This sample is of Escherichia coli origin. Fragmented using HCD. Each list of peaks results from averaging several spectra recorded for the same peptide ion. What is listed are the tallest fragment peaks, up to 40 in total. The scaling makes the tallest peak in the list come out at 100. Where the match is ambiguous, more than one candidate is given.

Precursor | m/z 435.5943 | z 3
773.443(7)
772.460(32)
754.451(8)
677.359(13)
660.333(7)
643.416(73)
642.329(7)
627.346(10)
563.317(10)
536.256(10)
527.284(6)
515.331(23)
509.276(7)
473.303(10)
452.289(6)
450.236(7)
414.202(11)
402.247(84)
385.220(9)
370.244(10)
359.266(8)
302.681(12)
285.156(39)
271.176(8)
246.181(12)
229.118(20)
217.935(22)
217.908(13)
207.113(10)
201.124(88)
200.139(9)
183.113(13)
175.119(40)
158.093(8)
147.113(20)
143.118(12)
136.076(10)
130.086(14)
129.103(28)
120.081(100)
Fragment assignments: 136.076 = Imm-Y, 158.093 = y1-NH3+, 175.119 = y1+, 271.176 = y2-NH3+, 285.156 = int. GLN, 385.220 = y4-NH3+, 402.247 = y4+, 450.236 = b4+, 515.331 = y5+, 563.317 = b5+, 660.333 = b6-NH3+, 677.359 = b6+
Peptide candidates:
1) KTYGLNLIGGIR	confident, 99%
Backbone bonds with an ion: 6 of 11; From protein: Formate hydrogenlyase subunit 5 (hycE, P16431); Species: Escherichia coli